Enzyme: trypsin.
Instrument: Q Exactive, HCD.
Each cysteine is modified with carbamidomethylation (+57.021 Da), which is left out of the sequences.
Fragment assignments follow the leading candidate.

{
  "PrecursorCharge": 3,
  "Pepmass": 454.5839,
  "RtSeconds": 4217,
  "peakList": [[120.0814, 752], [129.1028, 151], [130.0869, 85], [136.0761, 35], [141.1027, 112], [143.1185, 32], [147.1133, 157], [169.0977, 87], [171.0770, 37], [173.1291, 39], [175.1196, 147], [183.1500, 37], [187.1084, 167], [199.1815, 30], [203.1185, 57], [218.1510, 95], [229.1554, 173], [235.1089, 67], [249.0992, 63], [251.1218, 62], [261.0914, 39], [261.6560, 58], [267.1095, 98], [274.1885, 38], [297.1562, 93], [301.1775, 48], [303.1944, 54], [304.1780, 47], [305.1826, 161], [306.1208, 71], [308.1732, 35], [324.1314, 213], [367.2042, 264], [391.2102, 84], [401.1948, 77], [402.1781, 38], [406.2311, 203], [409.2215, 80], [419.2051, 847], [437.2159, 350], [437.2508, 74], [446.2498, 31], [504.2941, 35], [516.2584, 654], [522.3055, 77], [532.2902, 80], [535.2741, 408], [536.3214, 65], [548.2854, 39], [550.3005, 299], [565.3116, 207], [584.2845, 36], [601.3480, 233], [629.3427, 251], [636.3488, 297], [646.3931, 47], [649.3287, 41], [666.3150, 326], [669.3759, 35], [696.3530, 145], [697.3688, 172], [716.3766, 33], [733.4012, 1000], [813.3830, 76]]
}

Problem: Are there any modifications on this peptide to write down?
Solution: The answer is no.

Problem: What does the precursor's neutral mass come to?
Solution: That works out to 1360.730 Da: (m/z − 1.00728) × 3.

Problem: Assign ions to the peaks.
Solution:
y1: 175.1196
y2: 274.1885
y3: 437.2508
y4: 565.3116
y5: 636.3488
y6: 733.4012
y6++: 367.2042
b2: 304.1780
b3: 419.2051
b4: 516.2584
b5: 629.3427
y4-NH3: 548.2854
y6-NH3: 716.3766
b3-H2O: 401.1948
b3-NH3: 402.1781
a3: 391.2102
a5: 601.3480
int PA-CO: 141.1027
int PA: 169.0977
int PAQ: 297.1562
Imm-F: 120.0814
Imm-Y: 136.0761

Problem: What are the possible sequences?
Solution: {"RFDPIPAQYVR": "99%"}

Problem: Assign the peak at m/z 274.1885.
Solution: The peak at m/z 274.1885 is the ion y2, which here means the last 2 residues (VR), charge 1+.

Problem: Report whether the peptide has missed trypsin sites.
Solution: The count is 1, after R1.

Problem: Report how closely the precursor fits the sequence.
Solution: theoretical_mz=454.5823; error=+3.4 ppm.